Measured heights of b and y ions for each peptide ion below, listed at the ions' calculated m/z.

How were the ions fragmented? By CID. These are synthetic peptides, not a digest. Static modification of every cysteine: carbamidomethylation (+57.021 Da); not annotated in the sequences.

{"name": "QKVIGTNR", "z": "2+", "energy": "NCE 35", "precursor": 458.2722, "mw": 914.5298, "peakList": [[175.119, 10, "y1"], [257.161, 8, "b2"], [263.671, 1, "b5 2+"], [289.162, 8, "y2"], [330.195, 5, "y6 2+"], [356.229, 34, "b3"], [371.216, 1, "b7 2+"], [390.210, 12, "y3"], [394.243, 11, "y7 2+"], [447.231, 88, "y4"], [469.313, 5, "b4"], [526.335, 2, "b5"], [560.315, 96, "y5"], [659.383, 100, "y6"], [741.425, 3, "b7"]]}

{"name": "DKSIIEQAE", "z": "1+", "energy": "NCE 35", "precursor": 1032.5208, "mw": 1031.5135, "peakList": [[331.161, 1, "b3"], [347.156, 2, "y3"], [444.245, 5, "b4"], [476.199, 2, "y4"], [557.329, 20, "b5"], [589.283, 8, "y5"], [686.372, 23, "b6"], [702.367, 5, "y6"], [789.399, 6, "y7"], [814.430, 44, "b7"], [885.468, 100, "b8"], [917.494, 36, "y8"]]}

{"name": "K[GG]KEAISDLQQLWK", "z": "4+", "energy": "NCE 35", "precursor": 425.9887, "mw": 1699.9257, "peakList": [[147.113, 7, "y1"], [186.124, 11, "b2 2+"], [191.111, 1, "b4 3+"], [223.642, 2, "y3 2+"], [228.806, 2, "b5 3+"], [257.817, 1, "b6 3+"], [286.164, 2, "b4 2+"], [287.671, 13, "y4 2+"], [296.159, 2, "b7 3+"], [333.192, 32, "y2"], [333.854, 12, "b8 3+"], [342.706, 24, "b5 2+"], [351.700, 17, "y5 2+"], [376.540, 78, "b9 3+"], [386.222, 4, "b6 2+"], [408.242, 33, "y6 2+"], [419.226, 13, "b10 3+"], [443.735, 100, "b7 2+"], [446.276, 50, "y3"], [456.921, 14, "b11 3+"], [465.756, 3, "y7 2+"], [486.937, 4, "y12 3+"], [500.283, 85, "b3"], [509.272, 85, "y8 2+"], [518.947, 13, "b12 3+"], [564.306, 41, "b9 2+"], [565.814, 2, "y9 2+"], [571.320, 2, "b4"], [574.335, 89, "y4"], [628.336, 40, "b10 2+"], [684.404, 3, "b5"], [684.878, 30, "b11 2+"], [702.393, 8, "y5"], [771.436, 1, "b6"], [886.463, 1, "b7"]]}

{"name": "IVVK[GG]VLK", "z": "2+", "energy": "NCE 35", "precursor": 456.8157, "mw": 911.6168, "peakList": [[147.113, 5, "y1"], [213.160, 29, "b2"], [260.197, 7, "y2"], [312.228, 4, "b3"], [350.739, 13, "y5 2+"], [359.265, 7, "y3"], [400.274, 6, "y6 2+"], [554.366, 5, "b4"], [601.403, 17, "y4"], [653.434, 7, "b5"], [700.472, 100, "y5"], [766.519, 21, "b6"], [799.540, 7, "y6"]]}

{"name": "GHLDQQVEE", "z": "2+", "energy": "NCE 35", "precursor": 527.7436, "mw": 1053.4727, "peakList": [[195.088, 2, "b2"], [277.103, 22, "y2"], [340.162, 3, "b6 2+"], [376.171, 12, "y3"], [389.696, 8, "b7 2+"], [423.199, 5, "b4"], [454.217, 48, "b8 2+"], [499.233, 12, "y8 2+"], [504.230, 19, "y4"], [551.257, 11, "b5"], [632.289, 13, "y5"], [679.316, 23, "b6"], [747.316, 6, "y6"], [778.384, 100, "b7"], [907.427, 52, "b8"]]}

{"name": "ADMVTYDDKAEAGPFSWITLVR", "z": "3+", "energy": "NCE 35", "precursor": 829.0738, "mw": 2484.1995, "peakList": [[274.187, 8, "y2"], [318.112, 4, "b3"], [387.271, 14, "y3"], [394.245, 2, "y6 2+"], [417.180, 9, "b4"], [488.319, 31, "y4"], [511.295, 2, "y8 2+"], [518.228, 7, "b5"], [520.224, 3, "b9 2+"], [555.742, 2, "b10 2+"], [559.821, 49, "y9 2+"], [588.332, 22, "y10 2+"], [601.403, 43, "y5"], [620.264, 12, "b11 2+"], [623.851, 12, "y11 2+"], [655.782, 10, "b12 2+"], [681.291, 12, "b6"], [684.293, 28, "b13 2+"], [688.372, 10, "y12 2+"], [723.891, 13, "y13 2+"], [732.819, 12, "b14 2+"], [787.482, 49, "y6"], [796.318, 29, "b7"], [806.353, 70, "b15 2+"], [845.452, 11, "y15 2+"], [849.869, 12, "b16 2+"], [874.515, 34, "y7"], [902.965, 18, "y16 2+"], [911.345, 8, "b8"], [942.909, 19, "b17 2+"], [984.497, 41, "y17 2+"], [999.451, 39, "b18 2+"], [1021.583, 11, "y8"], [1035.021, 100, "y18 2+"], [1039.440, 9, "b9"], [1049.975, 21, "b19 2+"], [1084.555, 14, "y19 2+"], [1106.517, 27, "b20 2+"], [1110.477, 6, "b10"], [1118.636, 38, "y9"], [1150.075, 7, "y20 2+"], [1156.051, 52, "b21 2+"], [1175.657, 18, "y10"], [1239.520, 17, "b11"], [1246.694, 7, "y11"], [1310.557, 18, "b12"], [1367.578, 28, "b13"], [1375.737, 2, "y12"]]}

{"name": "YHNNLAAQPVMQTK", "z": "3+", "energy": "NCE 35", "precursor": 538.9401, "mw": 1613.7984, "peakList": [[248.160, 1, "y2"], [321.653, 1, "b5 2+"], [352.194, 46, "y6 2+"], [357.172, 10, "b6 2+"], [376.219, 2, "y3"], [392.690, 17, "b7 2+"], [416.223, 7, "y7 2+"], [451.742, 6, "y8 2+"], [456.720, 81, "b8 2+"], [487.260, 2, "y9 2+"], [505.246, 6, "b9 2+"], [507.260, 7, "y4"], [529.215, 12, "b4"], [554.780, 3, "b10 2+"], [606.328, 4, "y5"], [620.301, 2, "b11 2+"], [642.299, 5, "b5"], [657.845, 1, "y12 2+"], [684.330, 3, "b12 2+"], [703.381, 100, "y6"], [713.337, 17, "b6"], [734.854, 3, "b13 2+"], [784.374, 8, "b7"], [831.439, 5, "y7"], [902.476, 4, "y8"], [912.432, 16, "b8"]]}